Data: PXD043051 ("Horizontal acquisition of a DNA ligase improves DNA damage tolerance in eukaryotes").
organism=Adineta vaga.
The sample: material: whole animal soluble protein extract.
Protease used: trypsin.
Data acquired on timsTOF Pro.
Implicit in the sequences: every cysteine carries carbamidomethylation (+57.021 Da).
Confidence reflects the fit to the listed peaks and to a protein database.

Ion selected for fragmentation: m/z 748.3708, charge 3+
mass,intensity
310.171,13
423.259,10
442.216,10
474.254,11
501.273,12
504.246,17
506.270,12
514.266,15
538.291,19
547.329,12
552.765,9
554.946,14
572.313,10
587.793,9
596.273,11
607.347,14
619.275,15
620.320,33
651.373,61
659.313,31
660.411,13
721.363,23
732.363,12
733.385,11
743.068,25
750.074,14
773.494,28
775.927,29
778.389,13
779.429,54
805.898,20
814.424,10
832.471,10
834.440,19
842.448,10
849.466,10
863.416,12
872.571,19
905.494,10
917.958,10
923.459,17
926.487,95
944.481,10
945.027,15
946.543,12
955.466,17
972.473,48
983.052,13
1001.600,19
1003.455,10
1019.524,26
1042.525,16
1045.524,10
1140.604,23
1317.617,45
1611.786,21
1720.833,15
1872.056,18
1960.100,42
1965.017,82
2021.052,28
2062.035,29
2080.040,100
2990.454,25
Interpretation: YDLLQHTTMVDFQLDIYK
Confidence in the match: 0.99
Theoretical neutral mass: 2242.0980 Da
Explained intensity: 49%
Bond coverage: 11 of 17
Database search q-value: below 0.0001
Identified fragments:
- y17, 2080.040
- y7, 926.487
- y16, 1965.017
- y5, 651.373
- y6, 779.429
- b8, 972.473
- b11, 1317.617
- b11++, 659.313
- y17-H2O, 2062.035
- y9, 1140.604
- y13++, 805.898
- y4, 538.291
- int(DFQL), 504.246
- b8-NH3, 955.466
- y14-H2O, 1720.833
- y2, 310.171
- y3, 423.259
- a8, 944.481
- y15-NH3++, 917.958